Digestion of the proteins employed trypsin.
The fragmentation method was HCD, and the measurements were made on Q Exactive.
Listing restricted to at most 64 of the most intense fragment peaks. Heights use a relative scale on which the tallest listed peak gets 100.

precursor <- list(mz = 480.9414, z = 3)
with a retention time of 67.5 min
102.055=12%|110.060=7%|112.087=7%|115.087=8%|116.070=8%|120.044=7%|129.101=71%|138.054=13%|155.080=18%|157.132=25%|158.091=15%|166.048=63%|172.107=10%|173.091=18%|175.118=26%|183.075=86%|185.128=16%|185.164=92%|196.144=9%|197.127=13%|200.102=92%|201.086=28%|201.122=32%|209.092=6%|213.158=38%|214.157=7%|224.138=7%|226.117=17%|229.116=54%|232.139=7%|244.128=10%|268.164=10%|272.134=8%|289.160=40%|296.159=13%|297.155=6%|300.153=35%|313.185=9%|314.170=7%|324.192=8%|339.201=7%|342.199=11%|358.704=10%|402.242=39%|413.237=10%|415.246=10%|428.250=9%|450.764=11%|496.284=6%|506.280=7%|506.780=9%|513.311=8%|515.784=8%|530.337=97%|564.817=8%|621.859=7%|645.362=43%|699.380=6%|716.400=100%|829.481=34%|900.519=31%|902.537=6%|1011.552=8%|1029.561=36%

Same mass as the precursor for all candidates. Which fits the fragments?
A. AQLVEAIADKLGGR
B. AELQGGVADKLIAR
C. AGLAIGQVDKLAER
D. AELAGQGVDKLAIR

A, namely AQLVEAIADKLGGR. Matched b and y ions: 16 for A, 3 for B, 3 for C and 3 for D.

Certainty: almost certain, 99%
Peak annotations:
| m/z | ion |
|---|---|
| 175.118 | y1 |
| 232.139 | y2 |
| 289.160 | y3 |
| 402.242 | y4 |
| 530.337 | y5 |
| 645.362 | y6 |
| 716.400 | y7 |
| 358.704 | y7++ |
| 829.481 | y8 |
| 415.246 | y8++ |
| 900.519 | y9 |
| 450.764 | y9++ |
| 1029.561 | y10 |
| 564.817 | y11++ |
| 200.102 | b2 |
| 313.185 | b3 |
| 158.091 | y1-NH3 |
| 272.134 | y3-NH3 |
| 513.311 | y5-NH3 |
| 699.380 | y7-NH3 |
| 1011.552 | y10-H2O |
| 506.280 | y10-H2O++ |
| 183.075 | b2-NH3 |
| 296.159 | b3-NH3 |
| 172.107 | a2 |
| 157.132 | int. AI-CO |
| 173.091 | int. EA-CO |
| 185.128 | int. AI |
| 185.164 | int. LV-CO |
| 201.086 | int. EA |
| 201.122 | int. VE-CO |
| 213.158 | int. LV |
| 229.116 | int. VE |
| 244.128 | int. DK |
| 300.153 | int. VEA |
| 314.170 | int. EAI |
| 324.192 | int. LVE-H2O |
| 342.199 | int. LVE |
| 413.237 | int. LVEA |
| 428.250 | int. IADK |
| 102.055 | imm(E) |
| 112.087 | imm(R-NH3) |